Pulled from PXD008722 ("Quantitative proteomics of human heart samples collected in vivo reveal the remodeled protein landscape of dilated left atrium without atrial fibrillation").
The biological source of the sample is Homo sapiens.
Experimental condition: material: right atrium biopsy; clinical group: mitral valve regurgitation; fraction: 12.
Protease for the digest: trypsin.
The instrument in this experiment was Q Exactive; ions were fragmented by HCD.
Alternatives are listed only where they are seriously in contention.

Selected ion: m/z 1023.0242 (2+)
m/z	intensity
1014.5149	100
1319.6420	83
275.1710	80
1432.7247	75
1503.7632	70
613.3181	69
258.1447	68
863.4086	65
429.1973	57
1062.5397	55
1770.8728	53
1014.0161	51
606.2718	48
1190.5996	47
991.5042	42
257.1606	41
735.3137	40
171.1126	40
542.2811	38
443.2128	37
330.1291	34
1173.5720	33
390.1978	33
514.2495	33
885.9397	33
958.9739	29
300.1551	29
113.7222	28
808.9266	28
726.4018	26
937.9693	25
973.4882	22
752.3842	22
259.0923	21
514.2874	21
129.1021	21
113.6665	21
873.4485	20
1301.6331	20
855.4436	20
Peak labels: 129.1021 y_1-H2O | 171.1126 b_2 | 257.1606 y_2-H2O | 258.1447 y_2-NH3 | 259.0923 int EE | 275.1710 y_2 | 300.1551 b_3 | 330.1291 int AEE | 390.1978 y_3 | 429.1973 b_4 | 443.2128 int AEEL | 514.2874 a_5 | 542.2811 b_5 | 606.2718 y_5 | 613.3181 b_6 | 726.4018 b_7 | 735.3137 y_6 | 752.3842 y_13²⁺ | 808.9266 y_14²⁺ | 855.4436 b_8 | 863.4086 y_7 | 873.4485 y_15²⁺ | 885.9397 b_16²⁺ | 937.9693 y_16²⁺ | 973.4882 y_17²⁺ | 991.5042 y_8 | 1014.0161 parent-H2O²⁺ | 1014.5149 parent-NH3²⁺ | 1062.5397 y_9 | 1173.5720 y_10-NH3 | 1190.5996 y_10 | 1301.6331 y_11-H2O | 1319.6420 y_11 | 1432.7247 y_12 | 1503.7632 y_13 | 1770.8728 b_16
Candidate: VAEELALEQAKKESEDQK
Probability: 99%
Monoisotopic mass: 2044.0324 Da; Cleavages seen: 15 of 17; Protein match: MICOS complex subunit MIC19 (CHCHD3, Q9NX63); Residues: 66-83; Organism: Homo sapiens; Order not shown by the fragments: S14-E15, Q17-K18